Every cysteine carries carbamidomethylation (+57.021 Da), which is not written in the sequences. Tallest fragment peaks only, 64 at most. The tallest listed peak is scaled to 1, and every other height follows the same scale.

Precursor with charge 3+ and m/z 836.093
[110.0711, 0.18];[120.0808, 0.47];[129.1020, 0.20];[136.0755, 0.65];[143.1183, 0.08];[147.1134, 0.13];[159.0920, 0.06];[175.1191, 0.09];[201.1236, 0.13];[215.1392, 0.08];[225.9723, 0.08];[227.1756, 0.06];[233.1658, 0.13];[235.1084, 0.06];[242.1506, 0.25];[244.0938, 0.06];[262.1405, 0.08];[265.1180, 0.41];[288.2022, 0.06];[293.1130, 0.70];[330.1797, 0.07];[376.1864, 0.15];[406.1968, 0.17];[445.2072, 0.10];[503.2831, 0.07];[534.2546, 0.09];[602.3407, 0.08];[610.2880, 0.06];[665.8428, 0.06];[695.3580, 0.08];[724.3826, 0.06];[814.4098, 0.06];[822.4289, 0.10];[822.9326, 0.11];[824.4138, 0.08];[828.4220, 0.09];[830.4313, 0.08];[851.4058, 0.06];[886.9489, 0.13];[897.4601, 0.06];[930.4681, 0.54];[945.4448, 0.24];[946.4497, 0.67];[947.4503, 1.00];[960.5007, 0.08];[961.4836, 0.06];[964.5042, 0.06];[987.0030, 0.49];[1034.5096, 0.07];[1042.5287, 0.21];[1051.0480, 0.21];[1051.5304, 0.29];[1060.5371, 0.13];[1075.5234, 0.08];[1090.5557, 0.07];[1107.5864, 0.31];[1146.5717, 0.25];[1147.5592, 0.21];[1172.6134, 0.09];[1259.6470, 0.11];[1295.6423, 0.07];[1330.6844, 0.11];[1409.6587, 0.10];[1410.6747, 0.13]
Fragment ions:
m/z 147.1134: y(1) +K
m/z 262.1405: y(2) +D
m/z 503.2831: y(4) +LQ
m/z 602.3407: y(5) +V
m/z 960.5007: y(8) +KDD
m/z 1075.5234: y(9) +D
m/z 1146.5717: y(10) +A
m/z 1259.6470: y(11) +I
m/z 1330.6844: y(12) +A
m/z 665.8428: y(12)²⁺
m/z 822.4289: y(15)²⁺ +ALE
m/z 886.9489: y(16)²⁺ +E
m/z 930.4681: y(17)²⁺ +S
m/z 987.0030: y(18)²⁺ +L
m/z 1051.0480: y(19)²⁺ +Q
m/z 1107.5864: y(20)²⁺ +L
m/z 293.1130: b(2) +YE
m/z 406.1968: b(3) +L
m/z 534.2546: b(4) +Q
m/z 129.1020: y(1)-H2O
m/z 1042.5287: y(19)-NH3²⁺
m/z 265.1180: a(2)
m/z 201.1236: internal LS
m/z 242.1506: internal LQ
m/z 244.0938: internal QD
m/z 136.0755: immonium Y
m/z 822.9326: y(15)²⁺ 13C
Best candidate: YELQLSEALEAIADKDDVLQDK 99%
Modifications: none
Chemical formula: C109H176N26O41
Monoisotopic mass: 2505.2486 Da
Precursor neutral mass: 2505.257 Da
Order not shown by the fragments: Y1-E2, A8-E10, K15-D17, L19-Q20

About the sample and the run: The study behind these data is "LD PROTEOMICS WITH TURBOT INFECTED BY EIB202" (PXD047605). The specimen is from Scophthalmus maximus. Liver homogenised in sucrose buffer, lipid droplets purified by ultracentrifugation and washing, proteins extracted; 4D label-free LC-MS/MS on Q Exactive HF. The sample: material: liver lipid droplets; time: 48 hours post-injection; treatment: PBS injection (control). The proteins underwent trypsin digestion. Instrument: Q Exactive HF (fragmentation by HCD).